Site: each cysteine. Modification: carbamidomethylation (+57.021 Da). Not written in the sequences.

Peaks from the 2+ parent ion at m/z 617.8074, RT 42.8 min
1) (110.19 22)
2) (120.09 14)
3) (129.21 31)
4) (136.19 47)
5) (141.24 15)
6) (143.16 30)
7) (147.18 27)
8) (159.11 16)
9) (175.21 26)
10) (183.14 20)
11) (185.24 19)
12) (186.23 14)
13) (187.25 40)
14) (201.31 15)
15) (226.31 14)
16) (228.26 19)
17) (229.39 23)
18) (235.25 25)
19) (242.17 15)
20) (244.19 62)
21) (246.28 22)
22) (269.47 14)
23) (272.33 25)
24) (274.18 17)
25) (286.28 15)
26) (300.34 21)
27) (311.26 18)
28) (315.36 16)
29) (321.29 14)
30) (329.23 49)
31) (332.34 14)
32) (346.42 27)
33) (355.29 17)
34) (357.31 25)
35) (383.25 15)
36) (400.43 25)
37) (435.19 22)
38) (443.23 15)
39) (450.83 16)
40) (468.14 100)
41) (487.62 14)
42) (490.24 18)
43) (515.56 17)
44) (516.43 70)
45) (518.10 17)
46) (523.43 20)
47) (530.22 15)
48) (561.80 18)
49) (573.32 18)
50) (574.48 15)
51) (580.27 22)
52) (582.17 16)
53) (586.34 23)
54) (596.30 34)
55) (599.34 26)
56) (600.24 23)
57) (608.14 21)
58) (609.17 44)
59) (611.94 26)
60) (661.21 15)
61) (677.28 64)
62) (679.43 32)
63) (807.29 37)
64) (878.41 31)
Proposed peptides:
#1 GEGIAGAVCVSSK (99%)
Mods: only the fixed ones
Chemical formula: C50H87N15O19S
Theoretical neutral mass: 1233.6023 Da
Precursor mass error: -1.7 ppm
Bonds covered: 8 of 12
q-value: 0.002
From protein: Non-lysosomal glucosylceramidase (Gba2, Q69ZF3)
Protein positions: 376-388
Assignments: 244.19 b3, 329.23 a4, 609.17 precursor-H2O^2, 187.25 b2, 807.29 y8, 679.43 y6, 878.41 y9, 129.21 y1-H2O, 147.18 y1, 357.31 b4, 580.27 y5, 159.11 a2, 321.29 y3

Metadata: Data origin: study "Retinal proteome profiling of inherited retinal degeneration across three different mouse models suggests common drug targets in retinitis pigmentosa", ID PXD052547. Sample from Mus musculus. Sample details: material: retina; genotype: RhoP23H/WT heterozygous; health: retinitis pigmentosa model (autosomal dominant). Digestion of the proteins employed trypsin. MS/MS on Orbitrap Fusion Lumos, fragmentation by HCD. MS2 resolution: low (0.5 m/z tolerance).